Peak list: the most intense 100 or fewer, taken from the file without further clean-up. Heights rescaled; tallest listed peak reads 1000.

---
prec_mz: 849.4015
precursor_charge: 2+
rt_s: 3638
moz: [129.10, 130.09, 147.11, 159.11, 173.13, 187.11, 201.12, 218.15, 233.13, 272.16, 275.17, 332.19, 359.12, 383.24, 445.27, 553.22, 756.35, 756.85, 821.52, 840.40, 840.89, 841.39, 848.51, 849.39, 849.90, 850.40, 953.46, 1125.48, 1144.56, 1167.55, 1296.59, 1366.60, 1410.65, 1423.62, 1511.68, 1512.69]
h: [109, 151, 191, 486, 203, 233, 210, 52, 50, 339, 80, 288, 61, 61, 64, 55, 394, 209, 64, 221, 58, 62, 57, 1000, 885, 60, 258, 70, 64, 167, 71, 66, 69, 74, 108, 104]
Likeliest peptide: SVTNEDVTQEQLGGAK with a sodium ion in place of a proton (+21.982 Da); the site is not settled
Assignment confidence: 0.90
Source protein: Propionyl-CoA carboxylase beta chain, mitochondrial (Pccb, Q99MN9); Residues: 235-250; Taxon: Mus musculus
Fragment matches:
mz,ion
147.11,y1
218.15,y2
275.17,y3
332.19,y4
445.27,y5
953.46,y9
1167.55,y11
1296.59,y12
1410.65,y13
1511.68,y14
756.35,y14++
187.11,b2
1366.60,b12
1423.62,b13
129.10,y1-H2O
130.09,y1-NH3
201.12,y2-NH3
159.11,a2
840.40,prec-H2O++
849.39,prec++
359.12,int. NED
756.85,y14++ isotope
840.89,prec-H2O++ isotope
841.39,prec-H2O++ 2nd isotope
849.90,prec++ isotope
850.40,prec++ 2nd isotope
1512.69,y14 isotope

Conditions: The sample analysed here came from Mus musculus. Peptides were generated by digestion with trypsin. The peptide ions were fragmented by HCD; the mass spectrometer was Q Exactive.